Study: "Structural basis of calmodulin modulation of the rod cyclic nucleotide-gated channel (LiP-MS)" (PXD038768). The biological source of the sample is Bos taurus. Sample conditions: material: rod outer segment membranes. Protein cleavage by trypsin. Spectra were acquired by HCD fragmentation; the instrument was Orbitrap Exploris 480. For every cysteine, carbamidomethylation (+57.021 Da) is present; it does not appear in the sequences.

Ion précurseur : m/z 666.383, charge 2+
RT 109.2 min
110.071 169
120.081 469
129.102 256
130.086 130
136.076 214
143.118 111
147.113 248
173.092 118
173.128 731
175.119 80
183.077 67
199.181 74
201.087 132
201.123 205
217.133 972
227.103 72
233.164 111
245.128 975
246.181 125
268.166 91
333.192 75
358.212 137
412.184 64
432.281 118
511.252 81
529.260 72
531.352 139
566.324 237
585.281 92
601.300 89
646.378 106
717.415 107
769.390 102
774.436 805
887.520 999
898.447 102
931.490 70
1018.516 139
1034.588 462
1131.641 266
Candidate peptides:
1) SIPFLGADVSVVK, confident, 99%
PTMs: none
Formula: C62H102N14O18
Monoisotopic mass: 1330.7497 Da
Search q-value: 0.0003
From protein: Saccharopine dehydrogenase-like oxidoreductase (SCCPDH, Q3T067)
Residues: 245-257
Organism: Bos taurus
Measured neutral mass: 1330.751 Da
Termini: one end was not made by the enzyme
Order not shown by the fragments: S1-I2, S10-V11
Ions assigned: [(147.113, "y1"), (246.181, "y2"), (432.281, "y4"), (531.352, "y5"), (646.378, "y6"), (717.415, "y7"), (774.436, "y8"), (887.520, "y9"), (1034.588, "y10"), (1131.641, "y11"), (566.324, "y11^2"), (201.123, "b2"), (129.102, "y1-H2O"), (130.086, "y1-NH3"), (173.128, "a2"), (217.133, "int PF-CO"), (245.128, "int PF"), (358.212, "int IPF"), (601.300, "int PFLGAD"), (120.081, "immonium F")]